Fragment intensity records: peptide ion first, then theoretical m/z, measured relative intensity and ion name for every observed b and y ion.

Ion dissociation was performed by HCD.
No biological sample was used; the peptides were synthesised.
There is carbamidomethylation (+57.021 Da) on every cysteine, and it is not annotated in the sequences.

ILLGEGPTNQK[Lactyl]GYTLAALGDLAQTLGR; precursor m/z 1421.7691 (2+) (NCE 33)
-----
175.119  22 [y1]
227.175  23 [b2]
232.140  35 [y2]
345.224  18 [y3]
446.272  37 [y4]
526.324  5 [b5]
574.331  27 [y5]
645.368  34 [y6]
758.452  70 [y7]
873.479  18 [y8]
895.488  8 [b9]
930.500  93 [y9]
1023.547  6 [b10]
1043.584  55 [y10]
1114.621  80 [y11]
1130.600  7 [y21++]
1185.659  86 [y12]
1223.663  13 [b11]
1298.743  45 [y13]
1399.790  66 [y14]
1443.748  5 [b13]
1562.854  26 [y15]
1619.875  100 [y16]
1819.991  35 [y17]
1948.050  5 [y18]
-----

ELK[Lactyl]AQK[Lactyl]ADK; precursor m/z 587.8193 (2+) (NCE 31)
-----
147.113  19 [y1]
243.134  7 [b2]
262.140  16 [y2]
333.177  21 [y3]
366.698  1 [y6++]
443.250  12 [b3]
466.756  21 [y7++]
514.287  4 [b4]
523.298  5 [y8++]
533.293  27 [y4]
642.346  1 [b5]
661.352  31 [y5]
732.389  100 [y6]
842.462  1 [b6]
932.505  36 [y7]
-----

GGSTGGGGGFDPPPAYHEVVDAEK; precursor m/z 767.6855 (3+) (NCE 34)
-----
115.050  5 [b2]
147.113  29 [y1]
202.082  5 [b3]
276.155  9 [y2]
347.193  9 [y3]
462.219  8 [y4]
463.733  3 [y8++]
474.194  5 [b7]
545.264  4 [y9++]
561.288  7 [y5]
629.309  20 [y11++]
677.836  61 [y12++]
726.362  100 [y13++]
789.399  7 [y7]
850.333  4 [b11]
926.458  11 [y8]
1089.521  8 [y9]
1257.611  36 [y11]
1354.664  24 [y12]
1451.717  23 [y13]
-----

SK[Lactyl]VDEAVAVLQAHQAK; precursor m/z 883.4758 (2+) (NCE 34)
-----
147.113  3 [y1]
218.150  2 [y2]
288.155  100 [b2]
346.208  9 [y3]
387.224  26 [b3]
483.267  26 [y4]
502.251  8 [b4]
554.305  21 [y5]
631.293  6 [b5]
682.363  17 [y6]
702.330  12 [b6]
795.447  41 [y7]
801.399  4 [b7]
872.436  5 [b8]
894.516  28 [y8]
965.553  64 [y9]
971.504  3 [b9]
1064.621  37 [y10]
1135.658  28 [y11]
1264.701  13 [y12]
1379.728  39 [y13]
1478.796  28 [y14]
-----

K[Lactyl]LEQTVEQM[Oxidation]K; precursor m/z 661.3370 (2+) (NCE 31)
-----
147.113  98 [y1]
294.148  53 [y2]
314.207  68 [b2]
422.207  49 [y3]
440.216  8 [y7++]
443.250  88 [b3]
551.249  54 [y4]
561.279  4 [y9++]
571.309  2 [b4]
588.284  16 [b9++]
650.318  41 [y5]
672.356  10 [b5]
751.365  15 [y6]
771.425  3 [b6]
879.424  45 [y7]
1008.467  100 [y8]
1121.551  20 [y9]
-----

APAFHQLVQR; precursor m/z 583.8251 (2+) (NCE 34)
-----
169.097  54 [b2]
175.119  84 [y1]
240.134  36 [b3]
303.178  16 [y2]
387.203  9 [b4]
390.727  58 [y6++]
402.246  17 [y3]
464.262  33 [y7++]
499.780  13 [y8++]
515.330  37 [y4]
524.262  12 [b5]
548.307  100 [y9++]
643.389  77 [y5]
652.320  7 [b6]
765.404  6 [b7]
780.448  100 [y6]
864.473  5 [b8]
927.516  64 [y7]
998.553  75 [y8]
1095.606  10 [y9]
-----

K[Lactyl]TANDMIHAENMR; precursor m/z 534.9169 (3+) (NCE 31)
-----
175.119  77 [y1]
187.108  9 [b3++]
302.171  28 [b2]
373.208  5 [b3]
379.174  71 [y6++]
420.202  16 [y3]
435.716  9 [y7++]
492.234  8 [b8++]
501.236  7 [y8++]
549.245  13 [y4]
558.750  12 [y9++]
602.278  3 [b5]
620.282  66 [y5]
714.816  1 [b12++]
757.341  100 [y6]
870.425  15 [y7]
983.461  1 [b8]
1001.466  8 [y8]
1116.492  6 [y9]
-----

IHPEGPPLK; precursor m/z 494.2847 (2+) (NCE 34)
-----
147.113  8 [y1]
251.150  62 [b2]
260.197  1 [y2]
316.164  3 [b6++]
357.250  5 [y3]
369.213  5 [y7++]
437.743  11 [y8++]
454.302  16 [y4]
477.246  1 [b4]
511.324  29 [y5]
534.267  5 [b5]
631.320  2 [b6]
640.366  6 [y6]
737.419  100 [y7]
841.457  1 [b8]
874.478  1 [y8]
-----

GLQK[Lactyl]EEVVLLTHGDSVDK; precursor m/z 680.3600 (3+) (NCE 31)
-----
147.113  100 [y1]
171.113  47 [b2]
262.140  24 [y2]
299.171  28 [b3]
361.208  2 [y3]
379.177  23 [y7++]
429.701  11 [y8++]
448.240  9 [y4]
486.243  10 [y9++]
542.785  14 [y10++]
563.267  8 [y5]
592.320  26 [y11++]
620.289  25 [y6]
628.330  7 [b5]
641.854  7 [y12++]
641.866  7 [b11++]
706.375  21 [y13++]
757.348  35 [y7]
770.896  22 [y14++]
839.936  1 [b15++]
856.441  7 [b7]
858.395  41 [y8]
870.954  10 [y15++]
934.984  6 [y16++]
955.509  2 [b8]
971.479  27 [y9]
1068.594  1 [b9]
1084.563  38 [y10]
1183.632  14 [y11]
1282.700  4 [y12]
1282.725  4 [b11]
1411.743  6 [y13]
1540.785  3 [y14]
-----

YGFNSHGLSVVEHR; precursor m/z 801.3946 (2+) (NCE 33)
-----
175.119  68 [y1]
312.178  41 [y2]
441.220  18 [y3]
517.281  20 [y9++]
540.289  16 [y4]
706.294  21 [b6]
726.389  42 [y6]
839.473  22 [y7]
896.495  100 [y8]
1033.554  40 [y9]
-----

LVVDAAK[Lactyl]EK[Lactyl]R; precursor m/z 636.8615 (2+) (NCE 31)
-----
175.119  18 [y1]
213.160  100 [b2]
312.228  3 [b3]
375.235  17 [y2]
388.219  4 [y5++]
423.738  4 [y6++]
427.255  6 [b4]
498.292  3 [b5]
504.278  18 [y3]
530.785  8 [y8++]
704.394  22 [y4]
775.431  20 [y5]
846.468  34 [y6]
898.488  1 [b8]
961.495  62 [y7]
1060.563  90 [y8]
1098.604  1 [b9]
1159.632  6 [y9]
-----

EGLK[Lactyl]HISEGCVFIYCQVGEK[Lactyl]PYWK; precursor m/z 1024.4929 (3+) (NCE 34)
-----
147.113  22 [y1]
333.192  33 [y2]
593.308  100 [y4]
637.330  18 [b5]
750.414  14 [b6]
793.424  21 [y5]
837.446  12 [b7]
979.488  69 [y7]
1023.511  12 [b9]
1078.557  26 [y8]
-----

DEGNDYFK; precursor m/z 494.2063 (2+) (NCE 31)
-----
147.113  93 [y1]
245.077  34 [b2]
294.181  58 [y2]
302.098  8 [b3]
343.661  2 [y5++]
416.141  1 [b4]
436.693  2 [y7++]
457.245  24 [y3]
531.168  1 [b5]
572.271  12 [y4]
686.314  7 [y5]
743.336  100 [y6]
841.300  1 [b7]
872.378  4 [y7]
-----